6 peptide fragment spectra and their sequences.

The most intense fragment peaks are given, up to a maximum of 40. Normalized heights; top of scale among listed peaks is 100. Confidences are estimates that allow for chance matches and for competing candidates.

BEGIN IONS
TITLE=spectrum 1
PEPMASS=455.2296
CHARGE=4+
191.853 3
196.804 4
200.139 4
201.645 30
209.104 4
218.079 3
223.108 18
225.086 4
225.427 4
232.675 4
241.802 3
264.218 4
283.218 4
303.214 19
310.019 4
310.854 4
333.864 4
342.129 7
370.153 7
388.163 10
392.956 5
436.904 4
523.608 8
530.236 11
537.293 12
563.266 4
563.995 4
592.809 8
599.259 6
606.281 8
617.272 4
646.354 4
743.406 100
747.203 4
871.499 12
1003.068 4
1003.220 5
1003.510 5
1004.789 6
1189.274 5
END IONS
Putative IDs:
#1 SYHAASQMAKPEDVKR (99%)
Formula: C77H124N24O25S; Calculated monoisotopic mass: 1816.8890 Da; Share of listed intensity explained: 71%; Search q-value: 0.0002; Protein match: T-complex protein 1 subunit alpha (TCP1, P12612)
Identified fragments: 200.14: int(AK), 201.65: y3(2+), 209.10: int(HA), 223.11: a2, 303.21: y2, 342.13: int(PED), 370.15: b3-18, 388.16: b3, 530.24: b5, 537.29: y9(2+), 592.81: y10-17(2+), 599.26: b6-18, 617.27: b6, 646.35: y5, 743.41: y6, 871.50: y7

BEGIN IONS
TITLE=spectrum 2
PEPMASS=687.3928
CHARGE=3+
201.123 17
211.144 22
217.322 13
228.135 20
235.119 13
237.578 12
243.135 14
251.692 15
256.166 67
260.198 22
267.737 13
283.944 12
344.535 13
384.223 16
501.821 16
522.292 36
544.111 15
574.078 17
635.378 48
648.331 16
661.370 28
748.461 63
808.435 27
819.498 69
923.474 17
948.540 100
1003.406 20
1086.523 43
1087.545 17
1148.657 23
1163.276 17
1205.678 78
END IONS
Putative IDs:
#1 GVVVQASTLGSLEALLDFLK (90%)
Formula: C94H158N22O29; Calculated monoisotopic mass: 2059.1565 Da; Share of listed intensity explained: 61%; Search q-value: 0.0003; Protein match: Eukaryotic translation initiation factor 5B (FUN12, P39730)
Identified fragments: 201.12: int(SL), 228.14: int(VQ), 243.14: int(LE), 256.17: b3, 260.20: y2, 522.29: y4, 635.38: y5, 748.46: y6, 819.50: y7, 948.54: y8, 1148.66: y10, 1205.68: y11

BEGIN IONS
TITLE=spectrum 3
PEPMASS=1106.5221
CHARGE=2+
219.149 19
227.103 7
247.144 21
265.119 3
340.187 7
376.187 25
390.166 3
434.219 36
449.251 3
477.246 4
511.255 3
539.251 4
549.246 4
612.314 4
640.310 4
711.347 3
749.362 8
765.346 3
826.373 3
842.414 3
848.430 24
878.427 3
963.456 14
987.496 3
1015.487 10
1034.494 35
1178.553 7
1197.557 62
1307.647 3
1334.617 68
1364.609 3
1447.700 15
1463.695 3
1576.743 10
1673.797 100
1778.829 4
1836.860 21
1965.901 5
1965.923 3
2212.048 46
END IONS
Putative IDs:
#1 FVEYPELHYADVTVDAGMR (99%)
Formula: C100H146N24O31S; Calculated monoisotopic mass: 2211.0307 Da; Share of listed intensity explained: 96%; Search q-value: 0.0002; Protein match: D-arabinono-1,4-lactone oxidase (ALO1, P54783)
Identified fragments: 219.15: a2, 227.10: int(PE), 247.14: b2, 340.19: int(PEL), 376.19: b3, 390.17: int(EYP), 434.22: y4, 477.25: int(PELH), 511.26: a4, 539.25: b4, 549.25: y5, 640.31: int(PELHY), 711.35: int(PELHYA), 749.36: y7, 765.35: b6, 848.43: y8, 878.43: b7, 963.46: y9, 987.50: a8, 1015.49: b8, 1034.49: y10, 1178.55: b9, 1197.56: y11, 1334.62: y12, 1364.61: b11, 1447.70: y13, 1463.70: b12, 1576.74: y14, 1673.80: y15, 1778.83: b15, 1836.86: y16, 1965.90: y17, 2212.05: precursor

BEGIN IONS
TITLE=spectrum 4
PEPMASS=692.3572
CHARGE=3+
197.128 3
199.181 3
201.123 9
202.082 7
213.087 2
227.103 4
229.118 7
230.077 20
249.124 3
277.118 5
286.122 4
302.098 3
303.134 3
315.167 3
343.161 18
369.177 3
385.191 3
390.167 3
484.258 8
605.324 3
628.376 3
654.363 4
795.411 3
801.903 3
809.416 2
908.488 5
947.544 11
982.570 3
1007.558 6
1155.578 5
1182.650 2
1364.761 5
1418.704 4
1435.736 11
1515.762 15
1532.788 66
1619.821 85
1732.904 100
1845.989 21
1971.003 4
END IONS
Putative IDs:
#1 NDILSPPEFDRYPLVGSR (90%)
Formula: C93H143N25O29; Calculated monoisotopic mass: 2074.0484 Da; Share of listed intensity explained: 85%; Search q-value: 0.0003; Protein match: Beta-glucan synthesis-associated protein KRE6 (KRE6, P32486)
Identified fragments: 201.12: int(LS), 202.08: a2, 227.10: int(PE), 229.12: int(DI), 230.08: b2, 249.12: int(EF-28), 277.12: int(EF), 315.17: a3, 343.16: b3, 605.32: y10(2+), 628.38: y6, 801.90: y14-17(2+), 947.54: y8, 1418.70: y12-17, 1435.74: y12, 1515.76: y13-17, 1532.79: y13, 1619.82: y14, 1732.90: y15, 1845.99: y16

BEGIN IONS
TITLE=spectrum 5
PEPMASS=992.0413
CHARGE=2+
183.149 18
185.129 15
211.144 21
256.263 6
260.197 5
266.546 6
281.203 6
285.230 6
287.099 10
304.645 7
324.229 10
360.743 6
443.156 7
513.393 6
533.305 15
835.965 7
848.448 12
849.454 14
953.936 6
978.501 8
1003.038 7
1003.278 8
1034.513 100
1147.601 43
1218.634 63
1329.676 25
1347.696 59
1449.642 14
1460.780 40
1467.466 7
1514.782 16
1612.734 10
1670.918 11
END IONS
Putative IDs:
#1 ALEPIIQAIGESLDIASSR (90%)
Formula: C86H147N23O30; Calculated monoisotopic mass: 1982.0684 Da; Share of listed intensity explained: 54%; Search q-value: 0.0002; Protein match: Midasin (MDN1, Q12019)
Identified fragments: 183.15: int(PI-28), 185.13: b2, 211.14: int(PI), 324.23: int(PII), 533.31: y5, 848.45: y8, 1034.51: y10, 1147.60: y11, 1218.63: y12, 1329.68: y13-17

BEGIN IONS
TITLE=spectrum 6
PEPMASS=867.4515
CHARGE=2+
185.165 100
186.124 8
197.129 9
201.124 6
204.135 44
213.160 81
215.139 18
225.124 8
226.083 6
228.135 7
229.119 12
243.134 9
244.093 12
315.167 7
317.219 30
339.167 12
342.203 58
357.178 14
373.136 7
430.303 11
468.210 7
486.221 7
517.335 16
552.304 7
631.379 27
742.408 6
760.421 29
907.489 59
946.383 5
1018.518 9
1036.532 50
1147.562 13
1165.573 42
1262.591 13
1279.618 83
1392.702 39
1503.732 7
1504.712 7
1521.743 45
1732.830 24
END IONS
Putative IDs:
#1 LVELNEEFENSLLGK (99%)
Formula: C77H124N18O27; Calculated monoisotopic mass: 1732.8883 Da; Share of listed intensity explained: 95%; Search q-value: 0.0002; Protein match: Nuclear migration protein JNM1 (JNM1, P36224)
Identified fragments: 185.17: a2, 186.12: y2-18, 201.12: int(SL), 204.14: y2, 213.16: b2, 215.14: int(EL-28), 225.12: int(EL-18), 226.08: int(NE-18), 228.14: int(LN), 229.12: int(VE), 243.13: int(EL), 244.09: int(NE), 315.17: int(NSL), 317.22: y3, 339.17: int(ELN-18), 342.20: b3, 357.18: int(ELN), 373.14: int(NEE), 430.30: y4, 486.22: int(ELNE), 517.34: y5, 552.30: b5-17, 631.38: y6, 742.41: y7-18, 760.42: y7, 907.49: y8, 1018.52: y9-18, 1036.53: y9, 1147.56: y10-18, 1165.57: y10, 1262.59: y11-17, 1279.62: y11, 1392.70: y12, 1503.73: y13-18, 1504.71: y13-17, 1521.74: y13

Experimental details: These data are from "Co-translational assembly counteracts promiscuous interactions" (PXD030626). Derived from Saccharomyces cerevisiae. Digest: trypsin. Instrument used: Orbitrap Fusion Lumos. Fragment m/z values are singly charged equivalents where a charge could be assigned, and as recorded otherwise.